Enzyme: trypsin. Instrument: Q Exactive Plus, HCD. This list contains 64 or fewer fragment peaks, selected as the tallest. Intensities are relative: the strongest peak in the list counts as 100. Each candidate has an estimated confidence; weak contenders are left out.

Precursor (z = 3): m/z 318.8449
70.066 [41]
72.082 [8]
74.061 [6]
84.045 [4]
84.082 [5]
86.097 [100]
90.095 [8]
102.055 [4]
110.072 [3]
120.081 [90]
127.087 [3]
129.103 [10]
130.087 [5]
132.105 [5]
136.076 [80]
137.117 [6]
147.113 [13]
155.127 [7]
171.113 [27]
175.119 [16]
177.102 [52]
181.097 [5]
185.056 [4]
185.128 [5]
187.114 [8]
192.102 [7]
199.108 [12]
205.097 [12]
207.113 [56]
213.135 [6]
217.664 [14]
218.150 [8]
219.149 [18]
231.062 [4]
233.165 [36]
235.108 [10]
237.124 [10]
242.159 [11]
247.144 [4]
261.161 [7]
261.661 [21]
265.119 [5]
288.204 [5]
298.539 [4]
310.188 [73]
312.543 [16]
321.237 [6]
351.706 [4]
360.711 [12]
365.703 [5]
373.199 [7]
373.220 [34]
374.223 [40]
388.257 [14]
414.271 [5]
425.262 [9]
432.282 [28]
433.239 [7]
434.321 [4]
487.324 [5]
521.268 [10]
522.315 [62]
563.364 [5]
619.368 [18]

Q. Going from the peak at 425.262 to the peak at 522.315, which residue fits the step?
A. Here the gap is 97.053, a match for proline (P) with its residue mass of 97.053.

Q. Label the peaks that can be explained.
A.
y1 +R 175.119
y2 +L 288.204
y3 +H 425.262
y3++ 213.135
y4 +P 522.315
y4++ 261.661
y5 +P 619.368
y5++ 310.188
y6++ +T 360.711
b2 +AY 235.108
y6-H2O++ 351.706
y7-H2O++ 433.239
a2 207.113
internal TP-CO 171.113
internal TP-H2O 181.097
internal TP 199.108
internal YT-CO 237.124
internal YT 265.119
immonium P 70.066
immonium T 74.061
immonium L/I 86.097
immonium H 110.072
immonium Y 136.076

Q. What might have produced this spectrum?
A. AYTPPHLR - confident, 99%

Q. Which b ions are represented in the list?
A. b2.

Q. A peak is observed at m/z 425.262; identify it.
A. Ion y3 is the peak at m/z 425.262: the last 3 residues (HLR), charge 1+.

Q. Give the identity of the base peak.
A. Assignment for m/z 86.097: immonium L/I, i.e. the immonium ion of leucine or isoleucine.